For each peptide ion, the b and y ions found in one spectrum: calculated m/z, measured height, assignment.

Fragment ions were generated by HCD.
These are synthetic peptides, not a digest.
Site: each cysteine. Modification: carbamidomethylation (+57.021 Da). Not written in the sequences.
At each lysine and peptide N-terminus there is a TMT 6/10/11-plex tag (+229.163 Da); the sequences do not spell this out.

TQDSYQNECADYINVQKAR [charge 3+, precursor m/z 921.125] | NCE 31
175.119: I = 15 = y(1)
246.156: I = 6 = y(2)
302.211: I = 2 = y(3)²⁺
331.218: I = 12 = b(1)
366.240: I = 5 = y(4)²⁺
415.774: I = 5 = y(5)²⁺
459.276: I = 9 = b(2)
472.796: I = 8 = y(6)²⁺
529.338: I = 9 = y(7)²⁺
574.303: I = 54 = b(3)
603.414: I = 5 = y(3)
610.869: I = 100 = y(8)²⁺
661.335: I = 17 = b(4)
703.901: I = 6 = y(10)²⁺
731.473: I = 12 = y(4)
783.917: I = 18 = y(11)²⁺
824.399: I = 25 = b(5)
830.541: I = 7 = y(5)
848.438: I = 6 = y(12)²⁺
905.459: I = 10 = y(13)²⁺
944.584: I = 32 = y(6)
952.457: I = 30 = b(6)
969.489: I = 8 = y(14)²⁺
1051.020: I = 5 = y(15)²⁺
1057.668: I = 16 = y(7)
1066.500: I = 11 = b(7)
1094.536: I = 45 = y(16)²⁺
1152.050: I = 8 = y(17)²⁺
1195.543: I = 21 = b(8)
1216.079: I = 8 = y(18)²⁺
1220.731: I = 14 = y(8)
1258.610: I = 7 = b(17)²⁺
1294.129: I = 20 = b(18)²⁺
1335.758: I = 11 = y(9)
1355.573: I = 4 = b(9)
1406.795: I = 9 = y(10)
1426.611: I = 4 = b(10)
1541.638: I = 27 = b(11)
1566.826: I = 6 = y(11)
1695.869: I = 2 = y(12)
1704.701: I = 2 = b(12)
1809.911: I = 2 = y(13)

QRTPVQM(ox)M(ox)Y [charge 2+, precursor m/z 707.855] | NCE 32
182.081: I = 20 = y(1)
329.117: I = 46 = y(2)
358.229: I = 26 = b(1)
406.253: I = 22 = b(5)²⁺
470.282: I = 100 = b(6)²⁺
476.152: I = 35 = y(3)
514.330: I = 27 = b(2)
543.800: I = 90 = b(7)²⁺
615.378: I = 43 = b(3)
617.318: I = 88 = b(8)²⁺
800.332: I = 27 = y(6)
811.499: I = 85 = b(5)
939.557: I = 88 = b(6)
1086.593: I = 27 = b(7)

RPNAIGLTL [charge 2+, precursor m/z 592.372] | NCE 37
132.102: I = 16 = y(1)
233.150: I = 92 = y(2)
334.706: I = 20 = b(4)²⁺
386.271: I = 20 = b(1)
391.248: I = 21 = b(5)²⁺
419.758: I = 100 = b(6)²⁺
476.301: I = 97 = b(7)²⁺
483.324: I = 3 = b(2)
526.824: I = 65 = b(8)²⁺
597.367: I = 4 = b(3)
668.404: I = 12 = b(4)
781.488: I = 15 = b(5)
798.472: I = 4 = y(8)
838.510: I = 46 = b(6)
951.594: I = 28 = b(7)
1052.641: I = 6 = b(8)

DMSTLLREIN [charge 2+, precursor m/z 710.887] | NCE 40
133.061: I = 29 = y(1)
246.145: I = 7 = y(2)
345.197: I = 100 = b(1)
476.238: I = 24 = b(2)
523.797: I = 71 = b(7)²⁺
531.289: I = 6 = y(4)
563.270: I = 26 = b(3)
588.318: I = 67 = b(8)²⁺
644.373: I = 17 = y(5)
644.860: I = 28 = b(9)²⁺
664.317: I = 95 = b(4)
757.457: I = 5 = y(6)
777.401: I = 98 = b(5)
858.504: I = 5 = y(7)
890.485: I = 31 = b(6)
945.536: I = 12 = y(8)
1076.577: I = 31 = y(9)
1175.629: I = 9 = b(8)

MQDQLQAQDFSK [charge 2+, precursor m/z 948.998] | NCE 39
361.211: I = 38 = b(1)
376.276: I = 34 = y(1)
463.308: I = 31 = y(2)
489.269: I = 23 = b(2)
604.296: I = 100 = b(3)
610.376: I = 59 = y(3)
725.403: I = 19 = y(4)
732.355: I = 47 = b(4)
845.439: I = 28 = b(5)
853.462: I = 13 = y(5)
924.499: I = 23 = y(6)
973.497: I = 26 = b(6)
1044.535: I = 11 = b(7)
1052.557: I = 10 = y(7)
1165.641: I = 8 = y(8)
1172.593: I = 5 = b(8)
1287.620: I = 14 = b(9)
1293.700: I = 7 = y(9)
1408.727: I = 3 = y(10)
1434.688: I = 2 = b(10)
1521.720: I = 1 = b(11)
1536.786: I = 2 = y(11)

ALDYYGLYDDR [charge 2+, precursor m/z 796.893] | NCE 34
175.119: I = 80 = y(1)
290.146: I = 100 = y(2)
301.207: I = 40 = b(1)
405.173: I = 5 = y(3)
414.291: I = 13 = b(2)
529.318: I = 70 = b(3)
568.236: I = 3 = y(4)
692.382: I = 29 = b(4)
738.342: I = 6 = y(6)
855.445: I = 14 = b(5)
912.466: I = 30 = b(6)
1025.551: I = 12 = b(7)
1064.468: I = 33 = y(8)
1179.495: I = 8 = y(9)
1292.579: I = 5 = y(10)
1303.641: I = 6 = b(9)
1418.668: I = 7 = b(10)

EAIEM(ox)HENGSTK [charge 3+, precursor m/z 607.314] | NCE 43
359.213: I = 18 = b(1)
376.276: I = 30 = y(1)
430.250: I = 52 = b(2)
477.323: I = 28 = y(2)
543.334: I = 59 = b(3)
564.355: I = 21 = y(3)
621.377: I = 29 = y(4)
672.377: I = 100 = b(4)
735.420: I = 48 = y(5)
819.412: I = 22 = b(5)
864.462: I = 28 = y(6)